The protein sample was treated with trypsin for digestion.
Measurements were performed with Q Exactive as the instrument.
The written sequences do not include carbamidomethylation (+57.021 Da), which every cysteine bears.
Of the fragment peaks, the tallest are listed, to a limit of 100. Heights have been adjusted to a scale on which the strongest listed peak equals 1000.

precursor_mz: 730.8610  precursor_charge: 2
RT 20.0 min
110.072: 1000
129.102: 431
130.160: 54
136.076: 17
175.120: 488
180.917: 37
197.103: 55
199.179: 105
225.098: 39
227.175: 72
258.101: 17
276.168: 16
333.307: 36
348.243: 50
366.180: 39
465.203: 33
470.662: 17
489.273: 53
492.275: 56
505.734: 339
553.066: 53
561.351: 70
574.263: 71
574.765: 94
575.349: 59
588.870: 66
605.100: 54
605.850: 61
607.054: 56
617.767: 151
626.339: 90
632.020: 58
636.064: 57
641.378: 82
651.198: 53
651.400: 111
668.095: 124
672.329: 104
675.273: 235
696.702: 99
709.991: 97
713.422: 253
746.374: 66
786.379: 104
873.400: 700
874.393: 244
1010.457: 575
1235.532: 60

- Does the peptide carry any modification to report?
  The answer is no.

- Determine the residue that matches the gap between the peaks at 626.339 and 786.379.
  Gap 160.040: cysteine (C) with carbamidomethylation, residue mass 160.031.

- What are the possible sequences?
  ILSHHSCHNSIR, 99%

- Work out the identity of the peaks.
  Imm-H	110.07
y1	175.12
internal SH-28	197.10
a2	199.18
internal SH	225.10
b2	227.18
y4	489.27
y8^2	505.73
y9^2	574.26
y9^2 iso1	574.77
y5	626.34
y6	786.38
y7	873.40
y8	1010.46

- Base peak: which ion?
  m/z 110.072 = Imm-H; the immonium ion of histidine.

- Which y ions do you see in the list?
  y1, y4, y5, y6, y7, y8 and y9.